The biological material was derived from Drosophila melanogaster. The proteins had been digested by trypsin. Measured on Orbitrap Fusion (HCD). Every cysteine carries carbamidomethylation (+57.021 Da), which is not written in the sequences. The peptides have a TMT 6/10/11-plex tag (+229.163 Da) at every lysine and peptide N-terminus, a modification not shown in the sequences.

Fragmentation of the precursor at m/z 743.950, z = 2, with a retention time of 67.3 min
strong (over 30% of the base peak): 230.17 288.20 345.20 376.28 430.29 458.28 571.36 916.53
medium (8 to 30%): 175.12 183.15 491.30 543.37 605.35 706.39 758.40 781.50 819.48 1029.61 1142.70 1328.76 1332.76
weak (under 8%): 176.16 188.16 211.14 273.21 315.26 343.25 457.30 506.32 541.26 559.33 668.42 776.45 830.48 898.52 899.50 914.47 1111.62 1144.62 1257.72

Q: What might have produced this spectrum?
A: DLLPLTNDK
Match probability: 99%

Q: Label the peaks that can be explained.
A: b2 458.28 | y6 916.53 | b1 345.20 | cleaved tag 230.17 | b3 571.36 | y1 376.28 | a2 430.29 | y4 706.39 | a3 543.37 | y3 605.35 | y7 1029.61 | y5 819.48 | b5 781.50 | y2 491.30 | int(LP-CO) 183.15 | y8 1142.70 | b4 668.42 | int(PLTND) 541.26 | b8 1111.62 | y6-H2O 898.52 | int(LP) 211.14 | y6-NH3 899.50

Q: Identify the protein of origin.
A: Chorion peroxidase (Pxt, Q9VEG6), residues 437 to 445.

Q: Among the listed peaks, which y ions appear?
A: y1, y2, y3, y4, y5, y6, y7 and y8.

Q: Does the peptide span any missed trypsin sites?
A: Count: 0.